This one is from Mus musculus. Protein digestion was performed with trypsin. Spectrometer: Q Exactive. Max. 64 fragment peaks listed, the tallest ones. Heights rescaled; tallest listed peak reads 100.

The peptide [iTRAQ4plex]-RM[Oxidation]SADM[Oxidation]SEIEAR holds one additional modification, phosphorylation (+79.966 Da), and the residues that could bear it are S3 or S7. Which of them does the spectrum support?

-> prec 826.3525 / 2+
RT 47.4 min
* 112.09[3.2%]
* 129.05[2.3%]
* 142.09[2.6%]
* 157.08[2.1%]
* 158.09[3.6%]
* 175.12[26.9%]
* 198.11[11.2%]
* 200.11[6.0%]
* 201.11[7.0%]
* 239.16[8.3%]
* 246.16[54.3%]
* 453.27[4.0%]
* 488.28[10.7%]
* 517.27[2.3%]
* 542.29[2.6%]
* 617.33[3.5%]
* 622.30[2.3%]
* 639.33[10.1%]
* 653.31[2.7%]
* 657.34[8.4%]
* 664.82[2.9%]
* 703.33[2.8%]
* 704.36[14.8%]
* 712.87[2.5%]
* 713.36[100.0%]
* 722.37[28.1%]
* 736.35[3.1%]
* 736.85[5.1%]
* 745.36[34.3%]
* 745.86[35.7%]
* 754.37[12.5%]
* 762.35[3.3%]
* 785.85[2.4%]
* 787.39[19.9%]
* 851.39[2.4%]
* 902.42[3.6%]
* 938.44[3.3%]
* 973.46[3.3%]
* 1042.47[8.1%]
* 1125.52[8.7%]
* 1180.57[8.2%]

y6 at 704.36 and y7 at 851.39 can be explained by S3 but not by S7. The modification is on S3: [iTRAQ4plex]-RM[Oxidation]S[Phospho]ADM[Oxidation]SEIEAR.

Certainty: confident
Explained peaks: imm(R-17) (112.09); y1-17 (158.09); y1 (175.12); y2 (246.16); y4 (488.28); b3-98 (517.27); y5 (617.33); b5-98 (703.33); y6 (704.36); y7-64 (787.39); y7 (851.39); y8-64 (902.42); y9-64 (973.46)